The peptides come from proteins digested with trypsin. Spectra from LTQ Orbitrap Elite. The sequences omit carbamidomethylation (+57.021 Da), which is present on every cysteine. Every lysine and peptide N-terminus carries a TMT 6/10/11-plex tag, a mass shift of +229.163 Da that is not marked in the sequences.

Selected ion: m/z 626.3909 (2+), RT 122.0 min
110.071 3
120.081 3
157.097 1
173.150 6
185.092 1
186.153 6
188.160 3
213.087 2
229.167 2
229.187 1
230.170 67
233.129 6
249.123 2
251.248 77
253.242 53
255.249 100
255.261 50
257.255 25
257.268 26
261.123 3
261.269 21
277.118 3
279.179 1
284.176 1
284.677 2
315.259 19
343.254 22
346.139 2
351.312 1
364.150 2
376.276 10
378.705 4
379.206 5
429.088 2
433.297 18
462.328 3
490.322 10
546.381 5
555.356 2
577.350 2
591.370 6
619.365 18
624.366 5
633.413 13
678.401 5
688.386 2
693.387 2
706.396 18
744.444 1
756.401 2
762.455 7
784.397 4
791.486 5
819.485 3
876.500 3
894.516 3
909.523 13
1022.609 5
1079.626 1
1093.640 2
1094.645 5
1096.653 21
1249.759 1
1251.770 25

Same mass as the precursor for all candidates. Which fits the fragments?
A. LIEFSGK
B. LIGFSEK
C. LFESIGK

C (LFESIGK).

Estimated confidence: near certain, 99%
Fragment ions:
ion	m/z
y1	376.276
y2	433.297
y3	546.381
y4	633.413
y5	762.455
y6	909.523
b1	343.254
b2	490.322
b3	619.365
b4	706.396
b5	819.485
b6	876.500
y5-18	744.444
b4-18	688.386
a1	315.259
a2	462.328
a3	591.370
a4	678.401
a5	791.486
p	1251.770
int. FES-18	346.139
int. FES	364.150
F immonium	120.081
cleaved tag	230.170